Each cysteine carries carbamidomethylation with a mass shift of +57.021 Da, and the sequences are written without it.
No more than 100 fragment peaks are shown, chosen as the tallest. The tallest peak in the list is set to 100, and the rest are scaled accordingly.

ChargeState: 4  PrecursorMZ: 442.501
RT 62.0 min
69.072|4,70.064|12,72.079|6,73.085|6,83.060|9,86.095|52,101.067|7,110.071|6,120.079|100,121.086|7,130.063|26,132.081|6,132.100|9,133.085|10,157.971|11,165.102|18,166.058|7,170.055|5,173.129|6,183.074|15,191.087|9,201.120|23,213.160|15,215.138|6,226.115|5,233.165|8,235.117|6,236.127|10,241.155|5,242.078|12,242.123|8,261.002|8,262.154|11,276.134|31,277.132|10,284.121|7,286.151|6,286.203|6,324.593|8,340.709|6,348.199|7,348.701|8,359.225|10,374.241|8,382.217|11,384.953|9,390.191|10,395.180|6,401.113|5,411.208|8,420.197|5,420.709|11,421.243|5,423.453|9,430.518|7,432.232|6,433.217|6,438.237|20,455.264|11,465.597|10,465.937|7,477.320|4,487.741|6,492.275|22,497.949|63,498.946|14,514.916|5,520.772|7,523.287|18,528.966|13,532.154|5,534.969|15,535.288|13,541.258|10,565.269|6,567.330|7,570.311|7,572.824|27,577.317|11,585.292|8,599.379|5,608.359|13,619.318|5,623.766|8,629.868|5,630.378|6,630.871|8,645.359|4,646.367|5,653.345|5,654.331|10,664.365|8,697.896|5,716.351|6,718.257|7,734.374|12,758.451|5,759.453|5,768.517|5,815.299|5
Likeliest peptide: FQPHIVWTLDQVRK
ID confidence: 85%
Runners-up: none
Mods: none; Elemental formula: C83H127N23O20; Calculated monoisotopic mass: 1765.9628 Da; Backbone bonds with an ion: 7 of 13; Observed mass: 1765.975 Da; Order taken from the database: F1-Q2, H4-I5, W7-T8, Q11-K14
Annotated peaks: {"645.359": "y5", "758.451": "y6 +L", "523.287": "y8++ +WT", "572.824": "y9++ +V", "382.217": "y9+++", "697.896": "y11++ +HI", "465.597": "y11+++", "497.949": "y12+++ +P", "276.134": "b2 +FQ", "619.318": "b10++", "421.243": "y7-H2O++", "438.237": "precursor-NH3++++", "348.199": "int PHI", "70.064": "imm P", "72.079": "imm V", "86.095": "imm L/I", "110.071": "imm H", "120.079": "imm F"}

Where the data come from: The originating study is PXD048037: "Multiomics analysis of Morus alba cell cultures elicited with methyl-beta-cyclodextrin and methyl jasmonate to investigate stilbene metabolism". Organism: Morus alba. Conditions of this sample: material: suspension culture cells; extract: total protein, phenol extraction, tryptic digest. Proteolysis: trypsin. MS/MS on 6550 iFunnel Q-TOF LC/MS, fragmentation by CID.